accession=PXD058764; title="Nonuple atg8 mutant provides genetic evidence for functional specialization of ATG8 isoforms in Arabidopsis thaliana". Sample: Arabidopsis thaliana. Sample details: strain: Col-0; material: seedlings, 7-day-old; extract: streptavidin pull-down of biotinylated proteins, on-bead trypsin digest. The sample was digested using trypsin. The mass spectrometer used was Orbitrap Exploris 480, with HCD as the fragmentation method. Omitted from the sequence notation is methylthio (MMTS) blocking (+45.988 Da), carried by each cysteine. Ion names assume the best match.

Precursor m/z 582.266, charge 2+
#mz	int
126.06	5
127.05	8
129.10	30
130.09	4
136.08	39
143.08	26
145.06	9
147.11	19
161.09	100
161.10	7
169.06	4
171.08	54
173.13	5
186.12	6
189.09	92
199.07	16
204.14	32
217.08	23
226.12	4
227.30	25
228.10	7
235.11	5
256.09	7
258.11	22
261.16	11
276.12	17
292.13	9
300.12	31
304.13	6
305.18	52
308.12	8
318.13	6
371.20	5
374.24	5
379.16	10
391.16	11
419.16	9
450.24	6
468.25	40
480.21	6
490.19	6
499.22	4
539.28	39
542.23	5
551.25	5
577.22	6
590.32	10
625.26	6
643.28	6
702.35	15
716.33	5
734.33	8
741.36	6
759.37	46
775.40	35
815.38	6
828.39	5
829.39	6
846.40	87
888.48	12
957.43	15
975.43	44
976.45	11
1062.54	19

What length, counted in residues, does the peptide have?
Residue count: 11.

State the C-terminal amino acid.
K (lysine).

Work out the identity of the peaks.
- y1 +K, 147.11
- y2 +G, 204.14
- y3 +T, 305.18
- y4 +Y, 468.25
- y5 +A, 539.28
- y6 +Y, 702.35
- y7 +G, 759.37
- y8 +S, 846.40
- b2 +TS, 189.09
- b3 +E, 318.13
- y1-18, 129.10
- y1-17, 130.09
- y2-18, 186.12
- y4-18, 450.24
- y7-18, 741.36
- y8-18, 828.39
- y9-18, 957.43
- b2-18, 171.08
- b3-18, 300.12
- a2, 161.09
- internal-SG-18, 127.05
- internal-SG, 145.06
- internal-SE-18, 199.07
- internal-SE, 217.08
- internal-YA, 235.11
- internal-GYA, 292.13
- internal-SGY, 308.12
- internal-SGYA, 379.16
- internal-YAYT, 499.22
- immonium Y, 136.08

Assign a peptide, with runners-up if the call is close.
  TSESGYAYTGK (near certain)

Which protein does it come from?
Nodulin-like protein (At2g34350, O80784), residues 2205 to 2215; the same sequence is also encoded elsewhere (other genes: 4).

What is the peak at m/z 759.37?
m/z 759.37, ion y7, the last 7 residues (GYAYTGK), charge 1+.

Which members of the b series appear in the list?
b2 and b3.

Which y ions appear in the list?
y1, y2, y3, y4, y5, y6, y7 and y8.